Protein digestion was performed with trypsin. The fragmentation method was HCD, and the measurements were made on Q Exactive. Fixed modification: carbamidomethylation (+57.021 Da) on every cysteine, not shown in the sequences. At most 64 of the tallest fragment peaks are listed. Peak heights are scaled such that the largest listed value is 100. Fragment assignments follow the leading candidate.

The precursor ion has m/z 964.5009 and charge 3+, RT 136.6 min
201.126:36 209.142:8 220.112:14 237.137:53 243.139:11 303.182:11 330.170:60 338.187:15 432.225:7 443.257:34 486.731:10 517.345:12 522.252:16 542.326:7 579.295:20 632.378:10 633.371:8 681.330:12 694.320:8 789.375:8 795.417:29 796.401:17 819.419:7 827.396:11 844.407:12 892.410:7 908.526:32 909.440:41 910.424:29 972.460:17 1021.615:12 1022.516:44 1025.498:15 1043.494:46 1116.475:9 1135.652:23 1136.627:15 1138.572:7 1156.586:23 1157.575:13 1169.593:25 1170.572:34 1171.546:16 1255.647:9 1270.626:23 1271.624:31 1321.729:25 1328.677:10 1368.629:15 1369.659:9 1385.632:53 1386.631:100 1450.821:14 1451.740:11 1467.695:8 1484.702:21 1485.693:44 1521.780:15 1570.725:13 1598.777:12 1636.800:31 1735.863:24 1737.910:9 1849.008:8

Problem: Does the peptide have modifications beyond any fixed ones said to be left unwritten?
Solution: No modification to report.

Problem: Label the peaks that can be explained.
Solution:
mz,ion
209.14,a2
237.14,b2
330.17,int. TVE
338.19,b3
486.73,b8²⁺
517.35,y4
522.25,b9²⁺
632.38,y5
681.33,b6
795.42,y6
844.41,b7
908.53,y7
972.46,b8
1021.62,y8
1025.50,b9-H2O
1043.49,b9
1135.65,y9
1138.57,b10-H2O
1156.59,b10
1255.65,b11
1321.73,y10
1521.78,y12
1570.73,b14
1636.80,y13
1849.01,y15

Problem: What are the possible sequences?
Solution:
* VHTVEDYQAIVDAEWNILYDKLEK (firm)

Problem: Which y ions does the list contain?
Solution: y4, y5, y6, y7, y8, y9, y10, y12, y13 and y15.

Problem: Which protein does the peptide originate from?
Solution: T-complex protein 1 subunit eta (CCT7, Q99832), residues 257 to 280.